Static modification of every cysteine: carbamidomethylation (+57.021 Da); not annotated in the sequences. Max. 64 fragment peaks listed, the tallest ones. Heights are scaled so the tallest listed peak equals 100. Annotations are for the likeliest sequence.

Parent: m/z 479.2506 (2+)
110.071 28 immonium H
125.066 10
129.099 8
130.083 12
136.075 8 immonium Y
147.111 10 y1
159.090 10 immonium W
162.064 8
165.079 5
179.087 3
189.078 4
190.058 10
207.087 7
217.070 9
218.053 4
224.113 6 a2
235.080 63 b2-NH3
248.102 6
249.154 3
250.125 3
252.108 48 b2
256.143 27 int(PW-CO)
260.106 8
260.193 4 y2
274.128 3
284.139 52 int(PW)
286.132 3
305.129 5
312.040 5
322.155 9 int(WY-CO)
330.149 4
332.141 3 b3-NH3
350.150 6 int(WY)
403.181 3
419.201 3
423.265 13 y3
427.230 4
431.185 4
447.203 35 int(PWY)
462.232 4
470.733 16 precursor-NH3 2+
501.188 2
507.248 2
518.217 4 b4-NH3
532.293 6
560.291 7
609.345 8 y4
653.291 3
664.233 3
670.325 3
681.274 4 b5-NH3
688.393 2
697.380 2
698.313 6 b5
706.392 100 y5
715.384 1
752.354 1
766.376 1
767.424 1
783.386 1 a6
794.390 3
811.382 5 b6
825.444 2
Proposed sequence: NHPWYLK [0.90]
Theoretical neutral mass: 956.4868 Da; Error: -0.2 ppm; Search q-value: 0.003; Neutral mass: 956.487 Da; Residues whose order the peaks leave open: N1-H2

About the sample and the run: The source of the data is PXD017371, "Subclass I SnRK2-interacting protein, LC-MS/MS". In terms of species, the sample is from Arabidopsis thaliana. Sample details: material: seedlings, GFP immunoprecipitate; extract: anti-GFP co-immunoprecipitation. The digesting enzyme was trypsin. Instrument used: TripleTOF 5600.